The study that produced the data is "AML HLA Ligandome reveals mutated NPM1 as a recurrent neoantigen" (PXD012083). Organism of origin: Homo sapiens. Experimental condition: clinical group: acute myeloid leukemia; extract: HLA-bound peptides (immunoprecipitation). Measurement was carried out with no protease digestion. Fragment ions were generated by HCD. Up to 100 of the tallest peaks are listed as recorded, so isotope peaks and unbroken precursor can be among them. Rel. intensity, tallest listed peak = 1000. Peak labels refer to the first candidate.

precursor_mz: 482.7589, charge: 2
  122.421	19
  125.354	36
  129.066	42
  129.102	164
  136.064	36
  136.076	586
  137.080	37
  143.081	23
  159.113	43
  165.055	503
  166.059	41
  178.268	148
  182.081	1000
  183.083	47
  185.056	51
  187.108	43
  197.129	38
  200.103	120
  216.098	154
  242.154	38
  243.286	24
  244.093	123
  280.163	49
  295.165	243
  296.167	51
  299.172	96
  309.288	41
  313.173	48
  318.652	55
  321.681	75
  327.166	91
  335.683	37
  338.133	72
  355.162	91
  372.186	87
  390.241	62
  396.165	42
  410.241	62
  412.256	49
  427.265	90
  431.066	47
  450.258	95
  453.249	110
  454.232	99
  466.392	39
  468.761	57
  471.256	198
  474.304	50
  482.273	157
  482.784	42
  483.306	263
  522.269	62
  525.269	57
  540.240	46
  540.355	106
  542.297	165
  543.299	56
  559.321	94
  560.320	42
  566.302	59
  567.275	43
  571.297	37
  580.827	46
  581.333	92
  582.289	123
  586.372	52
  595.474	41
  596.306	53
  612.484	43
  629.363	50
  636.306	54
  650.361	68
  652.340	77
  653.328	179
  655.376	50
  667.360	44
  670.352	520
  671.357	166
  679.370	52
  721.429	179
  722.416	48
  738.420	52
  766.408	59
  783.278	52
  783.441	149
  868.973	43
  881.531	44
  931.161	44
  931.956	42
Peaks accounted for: 182.081 = y_1; 295.165 = y_2; 721.429 = y_6; 244.093 = b_2; 372.186 = b_3; 471.256 = b_4; 542.297 = b_5; 670.352 = b_6; 335.683 = b_6 2+; 783.441 = b_7; 355.162 = b_3-NH3; 453.249 = b_4-H2O; 454.232 = b_4-NH3; 525.269 = b_5-NH3; 652.340 = b_6-H2O; 653.328 = b_6-NH3; 327.166 = b_6-NH3 2+; 766.408 = b_7-NH3; 216.098 = a_2; 200.103 = internal AQ; 299.172 = internal VAQ; 412.256 = internal VAQL; 427.265 = internal KVAQ; 136.076 = Imm-Y; 137.080 = Imm-Y M+1; 183.083 = y_1 M+1; 296.167 = y_2 M+1; 543.299 = b_5 M+1; 671.357 = b_6 M+1
Best hit: NEKVAQLY, 99%
Precursor mass error: +0.7 ppm
Matched intensity: 55%
Backbone bonds with an ion: 6 of 7
Neutral mass: 963.503 Da
Residues the ladder does not order: N1-E2